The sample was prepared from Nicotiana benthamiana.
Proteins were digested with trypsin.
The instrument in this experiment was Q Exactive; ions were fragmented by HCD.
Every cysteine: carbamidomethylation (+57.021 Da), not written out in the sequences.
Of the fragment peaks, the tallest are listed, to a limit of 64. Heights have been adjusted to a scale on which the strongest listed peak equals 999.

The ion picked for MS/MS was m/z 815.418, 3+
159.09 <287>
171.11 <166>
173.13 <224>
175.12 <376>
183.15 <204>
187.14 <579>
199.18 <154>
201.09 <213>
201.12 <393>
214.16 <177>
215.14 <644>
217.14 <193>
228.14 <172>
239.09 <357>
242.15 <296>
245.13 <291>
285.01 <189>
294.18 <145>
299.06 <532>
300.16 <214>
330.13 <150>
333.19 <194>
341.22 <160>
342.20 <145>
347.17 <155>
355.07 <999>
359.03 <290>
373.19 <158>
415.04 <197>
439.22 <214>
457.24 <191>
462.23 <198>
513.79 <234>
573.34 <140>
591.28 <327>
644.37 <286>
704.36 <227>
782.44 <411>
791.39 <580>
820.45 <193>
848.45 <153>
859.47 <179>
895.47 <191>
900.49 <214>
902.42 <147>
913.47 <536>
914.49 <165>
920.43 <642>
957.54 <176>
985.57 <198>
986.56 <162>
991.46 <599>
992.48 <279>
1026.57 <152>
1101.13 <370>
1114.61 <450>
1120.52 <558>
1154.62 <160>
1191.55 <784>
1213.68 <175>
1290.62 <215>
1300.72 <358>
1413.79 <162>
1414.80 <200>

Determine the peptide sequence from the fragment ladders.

The precursor ion (m/z 815.418, charge 3+) has a neutral mass of 2443.232 Da.

The y series is read from the C-terminus and starts from water plus a proton (19.018):
y1 175.12: +156.10 = R
y3 333.19: +158.07 = a gap (could be A + S, or G + T, in either order)
y4 462.23: +129.04 = E
y5 591.28: +129.05 = E
y6 704.36: +113.08 = L/I
y7 791.39: +87.03 = S
y8 920.43: +129.04 = E
y9 991.46: +71.03 = A
y10 1120.52: +129.06 = E
y11 1191.55: +71.03 = A
y12 1290.62: +99.07 = V
The last y ion falls 1153.62 short of MH+, which corresponds to a gap that this step does not resolve

The b ions, taken from the N-terminus, build up from a proton (1.007):
b2 242.15: +241.14 = a gap (could be L/I + Q, in either order)
b3 341.22: +99.07 = V
b 782.44: +441.22 = a gap that this step does not resolve
b 913.47: +131.03 = M
b 1026.57: +113.10 = L/I
b 1154.62: +128.05 = Q

So far the sequence reads [241.14 Da]V[441.22 Da]MLQVAEAESLEE[158.07 Da]R, with masses in place of the unread parts. Mass does not tell L from I, so L stands for either.

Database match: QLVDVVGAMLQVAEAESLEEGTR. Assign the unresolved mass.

- QL: calculated 241.143, observed 241.14
- DVVGA: calculated 441.222, observed 441.22
- GT: calculated 158.069, observed 158.07
Whole peptide: calculated 2443.226 Da, measured 2443.232.

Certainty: 99%
Interpreted peaks:
175.12  y1
333.19  y3
462.23  y4
591.28  y5
704.36  y6
791.39  y7
920.43  y8
991.46  y9
1120.52  y10
1191.55  y11
1290.62  y12
242.15  b2
341.22  b3
782.44  b8
913.47  b9
1026.57  b10
1154.62  b11
902.42  y8-H2O
439.22  b4-NH3
895.47  b9-H2O
214.16  a2
228.14  internal-VGA
300.16  internal-VAE
330.13  internal-EAE
373.19  internal-MLQ